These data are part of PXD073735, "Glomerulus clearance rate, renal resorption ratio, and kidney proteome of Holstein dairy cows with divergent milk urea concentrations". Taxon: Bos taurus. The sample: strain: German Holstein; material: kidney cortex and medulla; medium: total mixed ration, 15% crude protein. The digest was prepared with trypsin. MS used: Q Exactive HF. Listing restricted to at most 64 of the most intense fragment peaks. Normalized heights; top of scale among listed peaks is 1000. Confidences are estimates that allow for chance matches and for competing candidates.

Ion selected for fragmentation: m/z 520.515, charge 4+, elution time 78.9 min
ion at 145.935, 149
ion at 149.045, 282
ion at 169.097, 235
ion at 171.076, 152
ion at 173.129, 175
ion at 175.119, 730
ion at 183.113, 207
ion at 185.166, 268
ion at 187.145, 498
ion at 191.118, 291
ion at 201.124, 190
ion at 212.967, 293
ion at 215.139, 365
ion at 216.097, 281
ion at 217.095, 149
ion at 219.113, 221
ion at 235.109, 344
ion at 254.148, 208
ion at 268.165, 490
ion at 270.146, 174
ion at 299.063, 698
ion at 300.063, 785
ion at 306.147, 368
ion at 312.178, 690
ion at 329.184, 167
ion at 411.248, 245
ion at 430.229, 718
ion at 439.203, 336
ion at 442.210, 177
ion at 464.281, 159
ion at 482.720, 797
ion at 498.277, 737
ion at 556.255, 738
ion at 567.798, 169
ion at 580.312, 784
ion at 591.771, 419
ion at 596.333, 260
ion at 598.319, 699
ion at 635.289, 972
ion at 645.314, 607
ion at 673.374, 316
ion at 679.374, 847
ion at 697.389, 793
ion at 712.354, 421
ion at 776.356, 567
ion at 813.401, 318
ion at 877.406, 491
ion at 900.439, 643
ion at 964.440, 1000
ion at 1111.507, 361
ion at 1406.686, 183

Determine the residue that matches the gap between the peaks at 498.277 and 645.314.
Gap of 147.037 observed, consistent with residue mass 147.035 for methionine (M) with oxidation.

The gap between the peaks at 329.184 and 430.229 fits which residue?
The peaks are 101.045 apart, matching threonine (T) with residue mass 101.048.

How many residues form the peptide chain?
19 residues in total.

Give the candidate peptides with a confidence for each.
LTNTPAVISAFSTMM[+15.9949]SVHR, probability 95%

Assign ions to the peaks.
ion	m/z
y1 +R	175.12
y2 +H	312.18
y3 +V	411.25
y4 +S	498.28
y5 +M[+15.9949]	645.31
y6 +M	776.36
y7 +T	877.41
y7^2	439.20
y8 +S	964.44
y8^2	482.72
y9 +F	1111.51
y9^2	556.26
y10^2 +A	591.77
y11^2 +S	635.29
b2 +LT	215.14
b3 +N	329.18
b4 +T	430.23
b6 +PA	598.32
b7 +V	697.39
y6-CH4SO	712.35
y7-CH4SO	813.40
y8-CH4SO	900.44
b6-H2O	580.31
b7-H2O	679.37
a2	187.15
PA internal	169.10
IS-CO internal	173.13
IS-H2O internal	183.11
AF-CO internal	191.12
IS internal	201.12
TN internal	216.10
FS-H2O internal	217.10
AF internal	219.11
FS internal	235.11
PAV internal	268.17
TPA internal	270.15
SAF internal	306.15